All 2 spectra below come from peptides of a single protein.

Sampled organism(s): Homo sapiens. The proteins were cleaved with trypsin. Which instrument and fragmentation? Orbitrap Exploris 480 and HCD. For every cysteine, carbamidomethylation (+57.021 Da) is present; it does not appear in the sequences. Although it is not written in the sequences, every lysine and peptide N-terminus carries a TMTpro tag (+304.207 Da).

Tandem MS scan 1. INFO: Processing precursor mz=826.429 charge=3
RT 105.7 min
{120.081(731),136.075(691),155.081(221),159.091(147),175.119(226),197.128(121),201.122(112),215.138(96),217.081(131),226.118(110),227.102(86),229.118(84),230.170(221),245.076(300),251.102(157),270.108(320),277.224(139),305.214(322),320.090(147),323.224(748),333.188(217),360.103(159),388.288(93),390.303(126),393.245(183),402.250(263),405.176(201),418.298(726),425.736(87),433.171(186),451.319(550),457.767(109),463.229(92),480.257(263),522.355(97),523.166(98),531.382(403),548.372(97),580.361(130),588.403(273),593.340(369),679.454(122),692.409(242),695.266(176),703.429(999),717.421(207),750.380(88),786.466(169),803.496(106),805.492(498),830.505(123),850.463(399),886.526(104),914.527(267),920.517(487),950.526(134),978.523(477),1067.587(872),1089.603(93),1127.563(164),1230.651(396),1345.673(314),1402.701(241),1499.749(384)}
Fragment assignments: [(703.43, "b4"), (1067.59, "y9"), (120.08, "F immonium"), (418.30, "b1"), (136.08, "Y immonium"), (805.49, "y7"), (920.52, "y8"), (978.52, "b6"), (531.38, "b2"), (850.46, "b5"), (1230.65, "y10"), (1499.75, "y13"), (593.34, "y5"), (305.21, "tag ion"), (270.11, "int(PGD)"), (1345.67, "y11"), (588.40, "b3"), (914.53, "b6-CH4SO"), (480.26, "y4"), (692.41, "y6"), (1402.70, "y12"), (175.12, "y1"), (155.08, "int(PG)"), (333.19, "y3"), (433.17, "int(LGDM[Oxidation])"), (695.27, "int(PGDYFD)"), (786.47, "b5-CH4SO"), (320.09, "int(GDM[Oxidation])"), (950.53, "a6"), (390.30, "a1"), (201.12, "int(DL-CO)"), (226.12, "int(QP)"), (463.23, "y4-NH3"), (750.38, "y13++"), (229.12, "int(DL)")]
Putative peptide: ILGDM[Oxidation]QPGDYFDLVLFGTR
Confidence in the match: confident, 99%

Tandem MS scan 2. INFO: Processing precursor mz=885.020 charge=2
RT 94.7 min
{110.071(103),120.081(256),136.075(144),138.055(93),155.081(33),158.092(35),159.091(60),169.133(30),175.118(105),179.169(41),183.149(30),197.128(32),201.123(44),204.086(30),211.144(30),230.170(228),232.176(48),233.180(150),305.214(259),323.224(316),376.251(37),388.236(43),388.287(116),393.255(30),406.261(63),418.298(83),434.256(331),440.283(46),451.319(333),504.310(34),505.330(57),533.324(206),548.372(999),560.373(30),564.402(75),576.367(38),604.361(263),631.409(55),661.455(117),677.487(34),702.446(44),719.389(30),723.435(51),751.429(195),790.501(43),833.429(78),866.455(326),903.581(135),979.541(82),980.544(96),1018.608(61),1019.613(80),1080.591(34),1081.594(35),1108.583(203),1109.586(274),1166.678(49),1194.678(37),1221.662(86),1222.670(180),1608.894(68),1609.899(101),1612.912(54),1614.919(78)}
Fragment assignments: [(548.37, "y2"), (451.32, "y1"), (434.26, "b1"), (866.46, "b5"), (1109.59, "b7 isotope"), (604.36, "b3"), (305.21, "tag ion"), (120.08, "F immonium"), (533.32, "b2"), (1108.58, "b7"), (751.43, "b4"), (903.58, "y5"), (661.46, "y3"), (980.54, "b6 isotope"), (1221.66, "b8"), (979.54, "b6"), (406.26, "a1"), (1018.61, "y6"), (505.33, "a2"), (723.44, "a4"), (790.50, "y4"), (576.37, "a3"), (1081.59, "a7 isotope"), (1080.59, "a7"), (183.15, "int(IP-CO)"), (211.14, "int(IP)")]
Putative peptide: EVAFDLEIPK
Confidence in the match: confident, 99%

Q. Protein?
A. Inter-alpha-trypsin inhibitor heavy chain H1 (ITIH1, P19827).

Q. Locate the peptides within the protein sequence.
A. EVAFDLEIPK (84-93), ILGDMQPGDYFDLVLFGTR (318-336).

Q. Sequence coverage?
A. They cover 29 of 911 residues (3%).